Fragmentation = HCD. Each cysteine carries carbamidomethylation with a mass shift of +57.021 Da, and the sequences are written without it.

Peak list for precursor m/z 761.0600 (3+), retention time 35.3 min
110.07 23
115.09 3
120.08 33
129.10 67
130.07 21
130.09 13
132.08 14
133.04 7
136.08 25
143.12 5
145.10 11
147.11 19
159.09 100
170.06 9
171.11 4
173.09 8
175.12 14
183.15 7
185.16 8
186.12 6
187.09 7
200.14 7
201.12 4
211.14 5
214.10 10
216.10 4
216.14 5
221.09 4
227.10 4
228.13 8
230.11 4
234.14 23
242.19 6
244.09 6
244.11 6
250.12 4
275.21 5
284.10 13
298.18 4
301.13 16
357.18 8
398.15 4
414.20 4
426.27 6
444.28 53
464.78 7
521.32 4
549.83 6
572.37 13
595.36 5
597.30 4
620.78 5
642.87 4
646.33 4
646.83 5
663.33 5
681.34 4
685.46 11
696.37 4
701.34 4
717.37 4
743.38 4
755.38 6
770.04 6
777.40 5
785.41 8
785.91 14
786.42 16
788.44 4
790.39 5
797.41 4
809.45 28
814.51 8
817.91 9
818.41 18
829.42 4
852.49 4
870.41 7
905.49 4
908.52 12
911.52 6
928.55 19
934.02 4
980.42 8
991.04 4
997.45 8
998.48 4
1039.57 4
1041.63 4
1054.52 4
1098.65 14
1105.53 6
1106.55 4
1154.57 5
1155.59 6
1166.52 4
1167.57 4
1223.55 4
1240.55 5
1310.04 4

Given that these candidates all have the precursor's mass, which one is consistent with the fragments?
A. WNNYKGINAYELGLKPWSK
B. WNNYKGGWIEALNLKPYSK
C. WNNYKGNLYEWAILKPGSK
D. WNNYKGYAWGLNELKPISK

Choice D (WNNYKGYAWGLNELKPISK). For the b and y ions, the match counts are 9 for A, 7 for B, 7 for C and 21 for D.

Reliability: near certain, 99%
Interpreted peaks:
147.11	y1
234.14	y2
444.28	y4
572.37	y5
685.46	y6
814.51	y7
928.55	y8
464.78	y8^2
1041.63	y9
521.32	y9^2
1098.65	y10
549.83	y10^2
642.87	y11^2
788.44	y14^2
852.49	y15^2
934.02	y16^2
991.04	y17^2
301.13	b2
997.45	b8
1240.55	b10
620.78	b10^2
129.10	y1-H2O
130.09	y1-NH3
216.14	y2-H2O
426.27	y4-H2O
911.52	y8-NH3
284.10	b2-NH3
398.15	b3-NH3
980.42	b8-NH3
1166.52	b9-NH3
1223.55	b10-NH3
755.38	prec-NH3^3
143.12	GL-CO internal
171.11	GL internal
183.15	PI-CO internal
186.12	KG internal
200.14	LN-CO internal
201.12	IS internal
211.14	PI internal
216.10	NE-CO internal
221.09	GY internal
228.13	LN internal
242.19	LK internal
244.09	NE internal
244.11	WG internal
298.18	PIS internal
357.18	LNE internal
414.20	GLNE internal
136.08	Y immonium
159.09	W immonium